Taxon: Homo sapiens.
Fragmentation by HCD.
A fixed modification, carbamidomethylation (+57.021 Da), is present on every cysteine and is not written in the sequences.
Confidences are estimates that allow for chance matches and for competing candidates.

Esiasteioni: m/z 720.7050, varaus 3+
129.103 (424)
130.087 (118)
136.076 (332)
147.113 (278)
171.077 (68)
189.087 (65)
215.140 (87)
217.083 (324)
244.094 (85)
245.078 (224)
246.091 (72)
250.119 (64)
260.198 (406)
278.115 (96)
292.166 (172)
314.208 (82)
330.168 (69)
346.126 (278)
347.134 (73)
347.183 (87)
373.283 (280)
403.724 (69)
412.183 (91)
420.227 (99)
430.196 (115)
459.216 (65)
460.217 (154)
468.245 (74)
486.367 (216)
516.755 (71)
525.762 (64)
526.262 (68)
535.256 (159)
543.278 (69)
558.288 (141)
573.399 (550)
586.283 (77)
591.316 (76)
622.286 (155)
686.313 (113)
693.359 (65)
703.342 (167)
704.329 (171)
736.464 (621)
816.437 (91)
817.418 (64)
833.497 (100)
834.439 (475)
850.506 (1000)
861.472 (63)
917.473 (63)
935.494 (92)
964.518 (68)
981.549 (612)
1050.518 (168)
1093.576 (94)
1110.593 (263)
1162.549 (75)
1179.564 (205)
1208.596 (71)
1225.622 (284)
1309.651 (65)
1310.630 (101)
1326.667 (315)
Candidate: YKQDSVITDEMNYSLILK
Conf.: 0.99
Theoretical neutral mass: 2159.0820 Da | Precursor error: +5.2 ppm | Bond coverage: 15 of 17 | Protein: Glutamate--cysteine ligase catalytic subunit (GCLC, P48506) | Observed mass: 2159.093 Da
Peaks accounted for:
m/z 129.103: y1-H2O+
m/z 130.087: y1-NH3+
m/z 136.076: Imm-Y
m/z 147.113: y1+
m/z 189.087: int TD-CO
m/z 215.140: int IT
m/z 217.083: int TD
m/z 244.094: int QD
m/z 245.078: int DE
m/z 246.091: int MN
m/z 250.119: int NY-CO
m/z 260.198: y2+
m/z 278.115: int NY
m/z 292.166: b2+
m/z 314.208: int VIT
m/z 330.168: int ITD
m/z 346.126: int TDE
m/z 373.283: y3+
m/z 420.227: b3+
m/z 430.196: int QDSV
m/z 468.245: b8++
m/z 486.367: y4+
m/z 516.755: b9-H2O++
m/z 525.762: b9++
m/z 526.262: b9++ isotope
m/z 535.256: b4+
m/z 573.399: y5+
m/z 622.286: b5+
m/z 703.342: b6-H2O+
m/z 704.329: b6-NH3+
m/z 736.464: y6+
m/z 817.418: b7-NH3+
m/z 834.439: b7+
m/z 850.506: y7+
m/z 917.473: b8-H2O+
m/z 935.494: b8+
m/z 964.518: y8-NH3+
m/z 981.549: y8+
m/z 1050.518: b9+
m/z 1110.593: y9+
m/z 1179.564: b10+
m/z 1208.596: y10-NH3+
m/z 1225.622: y10+
m/z 1309.651: y11-NH3+
m/z 1326.667: y11+